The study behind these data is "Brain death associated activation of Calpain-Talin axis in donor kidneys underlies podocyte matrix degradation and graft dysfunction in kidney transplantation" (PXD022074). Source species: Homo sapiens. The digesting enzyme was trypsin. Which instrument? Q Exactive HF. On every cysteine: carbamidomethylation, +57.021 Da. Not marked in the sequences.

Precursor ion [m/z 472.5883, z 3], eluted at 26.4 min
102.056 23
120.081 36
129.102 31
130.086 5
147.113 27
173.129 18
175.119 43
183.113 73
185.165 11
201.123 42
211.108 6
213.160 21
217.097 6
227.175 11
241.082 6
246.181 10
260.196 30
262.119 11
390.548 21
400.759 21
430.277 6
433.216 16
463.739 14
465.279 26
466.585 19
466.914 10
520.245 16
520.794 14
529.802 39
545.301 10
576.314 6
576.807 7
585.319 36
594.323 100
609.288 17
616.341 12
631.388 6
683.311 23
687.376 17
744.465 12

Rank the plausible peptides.
#1 EVEEEKLRVER	99%

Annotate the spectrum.
  175.12 y1 +R
  400.76 y6^2
  465.28 y7^2 +E
  529.80 y8^2 +E
  594.32 y9^2 +E
  520.79 y8-18^2
  585.32 y9-18^2
  211.11 b2-18
  102.06 a1
  201.12 a2
  466.59 prec-18^3
  466.91 prec-17^3